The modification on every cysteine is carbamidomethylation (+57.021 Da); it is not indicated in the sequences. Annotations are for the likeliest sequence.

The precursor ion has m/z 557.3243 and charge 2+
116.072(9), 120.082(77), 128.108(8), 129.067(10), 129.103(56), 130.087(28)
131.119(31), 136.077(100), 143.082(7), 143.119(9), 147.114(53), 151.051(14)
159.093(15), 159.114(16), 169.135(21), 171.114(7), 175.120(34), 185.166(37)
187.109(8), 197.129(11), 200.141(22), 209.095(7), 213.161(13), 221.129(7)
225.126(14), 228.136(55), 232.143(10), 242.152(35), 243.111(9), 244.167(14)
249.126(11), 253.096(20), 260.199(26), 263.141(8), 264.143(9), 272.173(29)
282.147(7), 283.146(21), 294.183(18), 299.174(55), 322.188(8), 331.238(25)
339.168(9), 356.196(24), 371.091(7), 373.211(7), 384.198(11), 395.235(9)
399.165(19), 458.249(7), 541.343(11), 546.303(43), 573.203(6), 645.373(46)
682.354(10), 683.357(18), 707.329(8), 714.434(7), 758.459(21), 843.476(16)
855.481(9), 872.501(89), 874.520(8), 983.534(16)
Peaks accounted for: y(1)+ at 175.120, b(2)-NH3+ at 225.126, b(2)+ at 242.152, b(3)-NH3+ at 339.168, b(3)+ at 356.196, y(5)+ at 546.303, y(6)+ at 645.373, y(7)+ at 758.459, y(8)-NH3+ at 855.481, y(8)+ at 872.501, y(9)-NH3+ at 983.534
Call: IQNLVSNVAR
Assignment confidence: 0.99
PTMs: none
Molecular formula: C47H84N16O15
Error: +3.4 ppm
Precursor neutral mass: 1112.634 Da
Order not shown by the fragments: I1-Q2, S6-A9

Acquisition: Biological source: Bombyx mori. Recorded for this sample: material: whole animal; time: egg, freshly laid (white); stage: egg. The peptides result from digestion with trypsin. Fragmentation: HCD; instrument: Orbitrap Exploris 480.